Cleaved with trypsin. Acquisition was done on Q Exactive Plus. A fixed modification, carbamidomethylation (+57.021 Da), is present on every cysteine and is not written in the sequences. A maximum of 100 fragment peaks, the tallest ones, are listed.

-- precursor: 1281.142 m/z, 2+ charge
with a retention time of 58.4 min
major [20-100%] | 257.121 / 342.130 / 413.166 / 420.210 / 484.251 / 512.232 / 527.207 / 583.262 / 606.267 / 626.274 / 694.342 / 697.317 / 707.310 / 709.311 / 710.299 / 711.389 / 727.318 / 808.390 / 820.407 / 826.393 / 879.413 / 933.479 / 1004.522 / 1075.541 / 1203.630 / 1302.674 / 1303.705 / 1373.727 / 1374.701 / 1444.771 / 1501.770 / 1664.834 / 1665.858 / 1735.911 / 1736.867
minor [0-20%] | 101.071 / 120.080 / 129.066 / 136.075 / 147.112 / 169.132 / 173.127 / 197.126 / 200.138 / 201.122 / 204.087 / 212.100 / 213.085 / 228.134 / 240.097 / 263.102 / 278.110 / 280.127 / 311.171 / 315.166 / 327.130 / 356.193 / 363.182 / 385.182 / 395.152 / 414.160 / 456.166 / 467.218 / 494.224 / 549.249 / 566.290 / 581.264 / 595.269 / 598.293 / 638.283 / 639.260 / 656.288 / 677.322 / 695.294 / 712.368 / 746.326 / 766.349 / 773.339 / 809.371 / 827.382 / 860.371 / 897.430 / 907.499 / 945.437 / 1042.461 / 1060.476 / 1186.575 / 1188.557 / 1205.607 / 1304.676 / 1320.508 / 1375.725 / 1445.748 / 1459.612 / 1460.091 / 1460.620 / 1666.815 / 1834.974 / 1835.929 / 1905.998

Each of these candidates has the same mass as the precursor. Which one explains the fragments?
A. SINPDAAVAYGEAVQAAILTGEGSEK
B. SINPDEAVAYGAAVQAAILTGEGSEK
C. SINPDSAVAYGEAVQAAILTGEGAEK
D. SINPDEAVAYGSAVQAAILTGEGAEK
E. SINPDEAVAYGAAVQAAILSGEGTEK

SINPDEAVAYGAAVQAAILTGEGSEK, candidate B. Match counts for b and y ions: 17 for A, 27 for B, 4 for C, 15 for D and 23 for E.

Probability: 99%
Peak identities:
ion	m/z
imm Q	101.071
internal GA	129.066
imm Y	136.075
y1	147.112
a2	173.127
internal IN-CO	200.138
b2	201.122
internal PD	213.085
internal IN	228.134
b3	315.166
internal NPD	327.130
internal PDE	342.130
y3	363.182
internal PDEA	413.166
y4	420.210
internal PDEAV	512.232
y5	549.249
y6	606.267
b6-H2O	638.283
b6-NH3	639.260
b6	656.288
y7	707.310
b7-H2O	709.311
b7-NH3	710.299
b7	727.318
b8-H2O	808.390
b8-NH3	809.371
y8	820.407
b8	826.393
b9-H2O	879.413
b9	897.430
y9	933.479
y10	1004.522
b10	1060.476
y22 2+	1075.541
y12-NH3	1186.575
b12	1188.557
y12	1203.630
y13	1302.674
y14	1373.727
y15	1444.771
y16	1501.770
y17	1664.834
y18	1735.911
y19	1834.974
y20	1905.998